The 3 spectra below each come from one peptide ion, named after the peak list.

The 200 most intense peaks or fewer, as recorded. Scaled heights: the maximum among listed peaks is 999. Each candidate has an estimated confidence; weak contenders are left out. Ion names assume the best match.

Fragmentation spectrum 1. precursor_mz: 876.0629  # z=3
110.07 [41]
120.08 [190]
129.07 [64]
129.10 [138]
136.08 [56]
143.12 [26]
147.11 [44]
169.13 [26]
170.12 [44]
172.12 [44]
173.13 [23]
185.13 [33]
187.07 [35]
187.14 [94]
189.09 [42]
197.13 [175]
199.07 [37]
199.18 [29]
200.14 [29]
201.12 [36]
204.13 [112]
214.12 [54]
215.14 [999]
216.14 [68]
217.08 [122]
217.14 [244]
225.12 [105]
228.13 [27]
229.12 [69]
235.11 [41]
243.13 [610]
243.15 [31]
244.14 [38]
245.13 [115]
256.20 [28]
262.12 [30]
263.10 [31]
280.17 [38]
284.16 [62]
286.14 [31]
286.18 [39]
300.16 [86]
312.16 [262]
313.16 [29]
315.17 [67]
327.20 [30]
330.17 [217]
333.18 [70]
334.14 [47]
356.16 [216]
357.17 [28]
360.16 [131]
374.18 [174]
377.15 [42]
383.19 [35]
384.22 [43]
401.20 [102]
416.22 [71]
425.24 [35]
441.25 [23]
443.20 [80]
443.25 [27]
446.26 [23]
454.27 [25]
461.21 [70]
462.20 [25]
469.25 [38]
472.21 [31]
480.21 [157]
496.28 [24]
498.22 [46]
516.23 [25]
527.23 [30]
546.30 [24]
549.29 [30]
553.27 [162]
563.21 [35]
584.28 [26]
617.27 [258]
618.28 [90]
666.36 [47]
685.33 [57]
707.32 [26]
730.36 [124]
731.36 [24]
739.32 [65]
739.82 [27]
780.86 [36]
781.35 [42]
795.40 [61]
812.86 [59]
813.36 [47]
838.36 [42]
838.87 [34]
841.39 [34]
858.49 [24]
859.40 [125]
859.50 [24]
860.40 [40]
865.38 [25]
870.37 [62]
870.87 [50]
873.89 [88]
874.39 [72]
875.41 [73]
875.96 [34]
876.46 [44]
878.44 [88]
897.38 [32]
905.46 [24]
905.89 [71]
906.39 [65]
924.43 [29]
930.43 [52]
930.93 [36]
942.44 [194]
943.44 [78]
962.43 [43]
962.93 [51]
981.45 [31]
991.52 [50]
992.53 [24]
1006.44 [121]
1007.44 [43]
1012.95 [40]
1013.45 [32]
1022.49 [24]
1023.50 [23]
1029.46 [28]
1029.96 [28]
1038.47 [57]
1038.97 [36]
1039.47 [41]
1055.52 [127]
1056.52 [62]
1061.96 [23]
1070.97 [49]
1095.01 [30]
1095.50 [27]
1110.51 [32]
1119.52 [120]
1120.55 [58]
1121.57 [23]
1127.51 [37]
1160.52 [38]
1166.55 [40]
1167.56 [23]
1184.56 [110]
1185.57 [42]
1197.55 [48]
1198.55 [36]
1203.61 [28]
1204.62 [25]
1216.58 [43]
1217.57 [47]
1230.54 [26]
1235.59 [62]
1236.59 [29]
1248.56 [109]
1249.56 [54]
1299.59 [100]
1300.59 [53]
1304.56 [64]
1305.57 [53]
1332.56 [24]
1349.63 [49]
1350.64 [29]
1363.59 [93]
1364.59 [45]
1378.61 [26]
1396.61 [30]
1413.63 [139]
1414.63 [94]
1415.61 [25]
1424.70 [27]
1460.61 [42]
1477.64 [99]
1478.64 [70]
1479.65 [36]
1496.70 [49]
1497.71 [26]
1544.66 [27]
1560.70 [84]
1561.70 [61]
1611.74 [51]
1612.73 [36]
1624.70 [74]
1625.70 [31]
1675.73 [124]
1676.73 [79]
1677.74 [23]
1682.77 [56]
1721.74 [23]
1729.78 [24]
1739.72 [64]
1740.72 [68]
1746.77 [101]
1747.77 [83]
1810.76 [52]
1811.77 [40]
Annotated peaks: 147.11: y1+ +K, 204.13: y2+ +G, 333.18: y3+ +E, 480.21: y4+ +M[+15.9949], 617.27: y5+ +H, 730.36: y6+ +L, 859.40: y7+ +E, 1006.44: y8+ +M[+15.9949], 1119.52: y9+ +L, 1248.56: y10+ +E, 1363.59: y11+ +D, 1477.64: y12+ +N, 739.32: y12++, 1624.70: y13+ +F, 812.86: y13++, 1739.72: y14+ +D, 870.37: y14++, 1810.76: y15+ +A, 905.89: y15++, 962.43: y16++ +L, 1012.95: y17++ +T, 243.13: b2+ +EI, 374.18: b3+ +M, 1378.61: b12+, 129.10: y1-H2O+, 315.17: y3-H2O+, 416.22: y4-CH4SO+, 462.20: y4-H2O+, 553.27: y5-CH4SO+, 666.36: y6-CH4SO+, 795.40: y7-CH4SO+, 841.39: y7-H2O+, 942.44: y8-CH4SO+, 1055.52: y9-CH4SO+, 1184.56: y10-CH4SO+, 1230.54: y10-H2O+, 1299.59: y11-CH4SO+, 1413.63: y12-CH4SO+, 1460.61: y12-NH3+, 707.32: y12-CH4SO++, 1560.70: y13-CH4SO+, 780.86: y13-CH4SO++, 1675.73: y14-CH4SO+, 838.36: y14-CH4SO++, 1746.77: y15-CH4SO+, 873.89: y15-CH4SO++, 897.38: y15-NH3++, 930.43: y16-CH4SO++, 1061.96: y18-NH3++, 225.12: b2-H2O+, 356.16: b3-H2O+, 469.25: b4-H2O+, 584.28: b5-H2O+, 685.33: b6-H2O+, 215.14: a2+, 1350.64: a12+, 185.13: internal-LA, 187.07: internal-AD, 189.09: internal-DT-CO, 199.07: internal-DT-H2O, 201.12: internal-LD-CO, 217.08: internal-DT, 217.14: internal-IM-CO, 229.12: internal-LD, 235.11: internal-DF-CO, 245.13: internal-IM, 262.12: internal-FN, 263.10: internal-DF, 286.18: internal-TLA, 300.16: internal-LAD, 312.16: internal-LDT-H2O, 330.17: internal-LDT, 334.14: internal-ADF, 360.16: internal-MLD, 377.15: internal-DFN, 401.20: internal-DTLA, 443.25: internal-LDTL, 461.21: internal-MLDT, 472.21: internal-NDEL, 527.23: internal-M[+15.9949]ELH, 110.07: immonium H, 120.08: immonium F, 216.14: a2+ 13C, 244.14: b2+ 13C, 313.16: internal-LDT-H2O 13C, 357.17: b3-H2O+ 13C, 618.28: y5+ 13C, 731.36: y6+ 13C, 739.82: y12++ 13C, 781.35: y13-CH4SO++ 13C, 813.36: y13++ 13C, 838.87: y14-CH4SO++ 13C, 860.40: y7+ 13C, 870.87: y14++ 13C, 874.39: y15-CH4SO++ 13C, 906.39: y15++ 13C, 930.93: y16-CH4SO++ 13C, 943.44: y8-CH4SO+ 13C, 962.93: y16++ 13C, 1007.44: y8+ 13C, 1013.45: y17++ 13C, 1056.52: y9-CH4SO+ 13C, 1185.57: y10-CH4SO+ 13C, 1249.56: y10+ 13C, 1300.59: y11-CH4SO+ 13C, 1364.59: y11+ 13C, 1414.63: y12-CH4SO+ 13C, 1478.64: y12+ 13C, 1479.65: y12+ 13C2, 1561.70: y13-CH4SO+ 13C, 1625.70: y13+ 13C, 1676.73: y14-CH4SO+ 13C, 1677.74: y14-CH4SO+ 13C2, 1740.72: y14+ 13C, 1747.77: y15-CH4SO+ 13C, 1811.77: y15+ 13C
Top candidate: EIMLDTLADFNDELM[+15.9949]ELHM[+15.9949]EGK (confident, 99%)
Bonds covered: 19 of 21

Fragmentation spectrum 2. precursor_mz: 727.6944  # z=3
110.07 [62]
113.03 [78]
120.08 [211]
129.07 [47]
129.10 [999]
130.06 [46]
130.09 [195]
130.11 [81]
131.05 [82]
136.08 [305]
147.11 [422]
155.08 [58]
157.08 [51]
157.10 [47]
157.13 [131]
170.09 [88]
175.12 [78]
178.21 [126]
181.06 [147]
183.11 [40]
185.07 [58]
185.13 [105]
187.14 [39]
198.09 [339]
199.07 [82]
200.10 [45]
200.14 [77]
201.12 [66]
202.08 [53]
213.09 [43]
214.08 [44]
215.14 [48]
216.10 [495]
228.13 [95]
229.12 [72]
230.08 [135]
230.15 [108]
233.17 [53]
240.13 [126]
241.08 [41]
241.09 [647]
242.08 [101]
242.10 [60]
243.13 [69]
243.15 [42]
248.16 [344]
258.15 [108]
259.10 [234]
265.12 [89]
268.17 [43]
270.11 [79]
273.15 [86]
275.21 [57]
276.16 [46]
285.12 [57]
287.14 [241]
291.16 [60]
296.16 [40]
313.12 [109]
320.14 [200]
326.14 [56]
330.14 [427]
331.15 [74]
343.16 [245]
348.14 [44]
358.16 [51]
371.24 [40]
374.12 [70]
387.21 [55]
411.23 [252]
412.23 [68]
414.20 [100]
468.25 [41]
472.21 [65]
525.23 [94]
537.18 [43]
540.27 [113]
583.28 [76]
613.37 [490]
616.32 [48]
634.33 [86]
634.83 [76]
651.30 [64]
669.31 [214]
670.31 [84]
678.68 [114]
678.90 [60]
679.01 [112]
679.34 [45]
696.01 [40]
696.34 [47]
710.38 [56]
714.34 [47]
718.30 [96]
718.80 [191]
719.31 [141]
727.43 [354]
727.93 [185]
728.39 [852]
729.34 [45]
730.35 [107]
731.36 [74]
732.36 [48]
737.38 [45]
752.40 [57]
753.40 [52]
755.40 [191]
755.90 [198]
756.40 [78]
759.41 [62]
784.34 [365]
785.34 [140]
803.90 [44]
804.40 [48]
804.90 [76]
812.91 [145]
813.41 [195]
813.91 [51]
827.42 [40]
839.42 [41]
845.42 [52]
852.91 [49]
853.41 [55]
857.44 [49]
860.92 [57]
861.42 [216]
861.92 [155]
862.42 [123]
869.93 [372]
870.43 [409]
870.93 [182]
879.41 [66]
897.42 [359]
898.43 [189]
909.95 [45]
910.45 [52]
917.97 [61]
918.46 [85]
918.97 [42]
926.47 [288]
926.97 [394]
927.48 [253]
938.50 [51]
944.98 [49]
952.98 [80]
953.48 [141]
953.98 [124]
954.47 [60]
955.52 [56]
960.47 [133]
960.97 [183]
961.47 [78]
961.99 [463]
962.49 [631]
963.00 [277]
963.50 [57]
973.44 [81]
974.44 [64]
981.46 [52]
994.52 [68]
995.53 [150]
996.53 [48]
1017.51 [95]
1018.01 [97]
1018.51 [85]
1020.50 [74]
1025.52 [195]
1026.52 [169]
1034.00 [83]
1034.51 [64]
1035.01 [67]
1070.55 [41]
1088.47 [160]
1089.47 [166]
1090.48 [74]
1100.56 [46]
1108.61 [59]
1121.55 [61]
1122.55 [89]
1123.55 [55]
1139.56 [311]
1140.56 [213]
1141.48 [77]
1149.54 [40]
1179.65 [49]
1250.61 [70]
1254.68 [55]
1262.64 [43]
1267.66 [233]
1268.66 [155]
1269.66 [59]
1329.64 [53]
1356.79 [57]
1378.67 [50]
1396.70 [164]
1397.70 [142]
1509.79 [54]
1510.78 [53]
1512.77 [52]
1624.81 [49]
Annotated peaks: 147.11: y1+ +K, 248.16: y2+ +T, 411.23: y3+ +Y, 540.27: y4+ +E, 669.31: y5+ +E, 784.34: y6+ +D, 897.42: y7+ +L, 1025.52: y8+ +K, 1139.56: y9+ +N, 1267.66: y10+ +K, 634.33: y10++, 1396.70: y11+ +E, 1509.79: y12+ +L, 755.40: y12++, 1624.81: y13+ +D, 812.91: y13++, 869.93: y14++ +N, 926.47: y15++ +L, 961.99: y16++ +A, 1512.77: b13+, 129.10: y1-H2O+, 130.09: y1-NH3+, 230.15: y2-H2O+, 651.30: y5-H2O+, 879.41: y7-H2O+, 1121.55: y9-H2O+, 803.90: y13-H2O++, 804.40: y13-NH3++, 860.92: y14-H2O++, 861.42: y14-NH3++, 917.97: y15-NH3++, 952.98: y16-H2O++, 953.48: y16-NH3++, 1017.51: y17-H2O++, 241.08: b2-H2O+, 343.16: internal-LND, 358.16: internal-DLE, 371.24: internal-KNK, 374.12: internal-DEE, 414.20: internal-ALND, 472.21: internal-NDLE, 537.18: internal-DEEY, 136.08: immonium Y, 130.11: y1-H2O+ 13C, 412.23: y3+ 13C, 634.83: y10++ 13C, 670.31: y5+ 13C, 755.90: y12++ 13C, 756.40: y12++ 13C2, 785.34: y6+ 13C, 804.90: y13-NH3++ 13C, 813.41: y13++ 13C, 813.91: y13++ 13C2, 861.92: y14-NH3++ 13C, 862.42: y14-NH3++ 13C2, 870.43: y14++ 13C, 870.93: y14++ 13C2, 898.43: y7+ 13C, 918.46: y15-NH3++ 13C, 918.97: y15-NH3++ 13C2, 926.97: y15++ 13C, 927.48: y15++ 13C2, 953.98: y16-NH3++ 13C, 954.47: y16-NH3++ 13C2, 962.49: y16++ 13C, 963.00: y16++ 13C2, 963.50: y16++ 13C3, 1018.01: y17-H2O++ 13C, 1018.51: y17-H2O++ 13C2, 1026.52: y8+ 13C, 1140.56: y9+ 13C, 1268.66: y10+ 13C, 1269.66: y10+ 13C2, 1397.70: y11+ 13C, 1510.78: y12+ 13C
Top candidate: [+42.0106]-SQ[+0.9840]ALNDLEKNKLDEEYTK (fairly confident, 90%)
Bonds covered: 16 of 17

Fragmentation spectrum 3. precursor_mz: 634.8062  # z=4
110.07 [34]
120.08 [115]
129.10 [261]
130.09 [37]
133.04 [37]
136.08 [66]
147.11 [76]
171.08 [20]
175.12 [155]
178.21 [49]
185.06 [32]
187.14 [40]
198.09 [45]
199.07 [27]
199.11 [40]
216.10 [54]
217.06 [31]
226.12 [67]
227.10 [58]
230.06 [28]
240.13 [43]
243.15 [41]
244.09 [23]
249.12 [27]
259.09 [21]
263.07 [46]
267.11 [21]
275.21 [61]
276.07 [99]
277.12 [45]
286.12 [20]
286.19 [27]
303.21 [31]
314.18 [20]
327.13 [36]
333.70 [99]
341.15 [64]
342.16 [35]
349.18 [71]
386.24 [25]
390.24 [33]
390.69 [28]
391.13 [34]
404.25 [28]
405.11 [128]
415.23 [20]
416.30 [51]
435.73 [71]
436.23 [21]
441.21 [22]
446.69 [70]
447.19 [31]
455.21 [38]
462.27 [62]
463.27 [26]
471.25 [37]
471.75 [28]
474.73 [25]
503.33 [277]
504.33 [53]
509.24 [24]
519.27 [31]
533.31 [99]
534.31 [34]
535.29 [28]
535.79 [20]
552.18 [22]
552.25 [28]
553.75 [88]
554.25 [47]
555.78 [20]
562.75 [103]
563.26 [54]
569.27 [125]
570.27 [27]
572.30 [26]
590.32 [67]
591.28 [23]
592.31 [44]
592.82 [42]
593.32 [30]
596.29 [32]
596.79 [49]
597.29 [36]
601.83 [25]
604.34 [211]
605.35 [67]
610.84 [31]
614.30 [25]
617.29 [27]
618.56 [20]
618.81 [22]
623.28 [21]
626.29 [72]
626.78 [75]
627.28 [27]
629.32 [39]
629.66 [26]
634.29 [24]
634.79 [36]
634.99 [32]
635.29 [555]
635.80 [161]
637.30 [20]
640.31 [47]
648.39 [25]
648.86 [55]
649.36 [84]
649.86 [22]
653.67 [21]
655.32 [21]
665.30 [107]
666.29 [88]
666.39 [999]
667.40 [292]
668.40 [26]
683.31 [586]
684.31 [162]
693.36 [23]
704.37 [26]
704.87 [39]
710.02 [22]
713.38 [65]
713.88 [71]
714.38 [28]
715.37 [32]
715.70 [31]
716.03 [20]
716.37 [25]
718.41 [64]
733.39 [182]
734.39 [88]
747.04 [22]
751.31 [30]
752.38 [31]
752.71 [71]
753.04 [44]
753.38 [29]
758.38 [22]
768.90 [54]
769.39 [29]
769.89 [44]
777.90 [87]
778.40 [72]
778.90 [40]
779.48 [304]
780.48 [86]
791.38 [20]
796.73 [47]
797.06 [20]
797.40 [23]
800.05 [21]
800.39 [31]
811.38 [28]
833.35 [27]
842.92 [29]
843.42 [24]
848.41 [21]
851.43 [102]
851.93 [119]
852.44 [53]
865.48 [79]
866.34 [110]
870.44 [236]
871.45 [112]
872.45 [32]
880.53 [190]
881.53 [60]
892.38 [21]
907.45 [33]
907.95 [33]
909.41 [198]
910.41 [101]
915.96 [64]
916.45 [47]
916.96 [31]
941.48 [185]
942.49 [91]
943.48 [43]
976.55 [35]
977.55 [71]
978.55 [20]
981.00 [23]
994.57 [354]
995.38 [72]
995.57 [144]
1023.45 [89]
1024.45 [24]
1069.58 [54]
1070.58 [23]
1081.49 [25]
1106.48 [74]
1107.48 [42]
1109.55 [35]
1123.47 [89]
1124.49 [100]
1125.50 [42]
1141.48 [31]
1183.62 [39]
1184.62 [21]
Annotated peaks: 175.12: y1+ +R, 349.18: y3+ +SS, 462.27: y4+ +L, 533.31: y5+ +A, 604.34: y6+ +A, 733.39: y7+ +E, 870.44: y8+ +H, 435.73: y8++, 941.48: y9+ +A, 471.25: y9++, 1069.58: y10+ +K, 535.29: y10++, 1183.62: y11+ +N, 592.31: y11++, 648.86: y12++ +L, 713.38: y13++ +E, 777.90: y14++ +E, 851.43: y15++ +F, 915.96: y16++ +E, 653.67: y17+++ +K, 715.37: y19+++ +AN, 263.07: b2+ +M[+15.9949]D, 391.13: b3+ +Q, 833.35: b7+, 704.37: y13-H2O++, 768.90: y14-H2O++, 842.92: y15-NH3++, 907.45: y16-NH3++, 199.07: b2-CH4SO+, 327.13: b3-CH4SO+, 640.31: b6-CH4SO+, 314.18: internal-ANK, 110.07: immonium H, 120.08: immonium F, 436.23: y8++ 13C, 463.27: y4+ 13C, 471.75: y9++ 13C, 534.31: y5+ 13C, 535.79: y10++ 13C, 592.82: y11++ 13C, 593.32: y11++ 13C2, 605.35: y6+ 13C, 649.36: y12++ 13C, 649.86: y12++ 13C2, 704.87: y13-H2O++ 13C, 713.88: y13++ 13C, 714.38: y13++ 13C2, 715.70: y19+++ 13C, 716.03: y19+++ 13C2, 716.37: y19+++ 13C3, 734.39: y7+ 13C, 769.39: y14-H2O++ 13C, 769.89: y14-H2O++ 13C2, 778.40: y14++ 13C, 778.90: y14++ 13C2, 843.42: y15-NH3++ 13C, 851.93: y15++ 13C, 852.44: y15++ 13C2, 871.45: y8+ 13C, 872.45: y8+ 13C2, 907.95: y16-NH3++ 13C, 916.45: y16++ 13C, 916.96: y16++ 13C2, 942.49: y9+ 13C, 943.48: y9+ 13C2, 1070.58: y10+ 13C, 1184.62: y11+ 13C
Top candidate: M[+15.9949]DQANKEFEELNKAHEAALSSR at M+2 (confident, 99%)
Bonds covered: 18 of 21

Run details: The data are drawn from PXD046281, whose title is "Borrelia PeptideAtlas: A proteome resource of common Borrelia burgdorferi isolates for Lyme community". The sample is from Borreliella burgdorferi. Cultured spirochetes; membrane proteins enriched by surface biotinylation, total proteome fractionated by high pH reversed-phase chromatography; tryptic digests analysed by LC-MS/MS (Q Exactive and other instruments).